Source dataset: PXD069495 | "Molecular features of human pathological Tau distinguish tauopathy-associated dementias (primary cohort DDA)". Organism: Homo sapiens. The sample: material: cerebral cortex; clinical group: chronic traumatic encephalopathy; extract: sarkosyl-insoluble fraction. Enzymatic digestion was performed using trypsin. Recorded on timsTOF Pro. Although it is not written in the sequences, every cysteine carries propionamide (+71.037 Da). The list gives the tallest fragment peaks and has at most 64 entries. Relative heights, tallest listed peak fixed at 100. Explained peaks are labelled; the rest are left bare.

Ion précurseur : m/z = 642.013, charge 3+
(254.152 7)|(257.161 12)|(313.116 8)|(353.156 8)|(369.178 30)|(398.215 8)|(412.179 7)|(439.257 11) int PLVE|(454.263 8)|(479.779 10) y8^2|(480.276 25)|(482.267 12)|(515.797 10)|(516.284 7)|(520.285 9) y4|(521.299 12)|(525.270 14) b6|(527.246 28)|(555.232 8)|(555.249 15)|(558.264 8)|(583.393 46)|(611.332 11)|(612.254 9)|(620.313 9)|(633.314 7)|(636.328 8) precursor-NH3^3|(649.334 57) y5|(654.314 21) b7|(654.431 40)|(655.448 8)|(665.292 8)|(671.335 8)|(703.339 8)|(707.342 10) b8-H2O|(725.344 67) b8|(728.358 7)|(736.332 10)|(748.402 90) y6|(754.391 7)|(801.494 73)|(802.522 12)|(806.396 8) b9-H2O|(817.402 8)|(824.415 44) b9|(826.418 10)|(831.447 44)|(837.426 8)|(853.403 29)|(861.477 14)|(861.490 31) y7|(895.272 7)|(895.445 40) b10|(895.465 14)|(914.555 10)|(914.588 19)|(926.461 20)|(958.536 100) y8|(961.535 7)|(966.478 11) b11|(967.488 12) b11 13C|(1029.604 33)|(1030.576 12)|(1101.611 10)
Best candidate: LGPAADEAVAAPLVETMLR 99%
Modified residues: none; Calculated monoisotopic mass: 1923.0135 Da; Matched intensity: 43%; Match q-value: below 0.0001; Protein match: Carnosine synthase 1 (CARNS1, A5YM72); Stretches of unproven order: L1-D6, T16-R19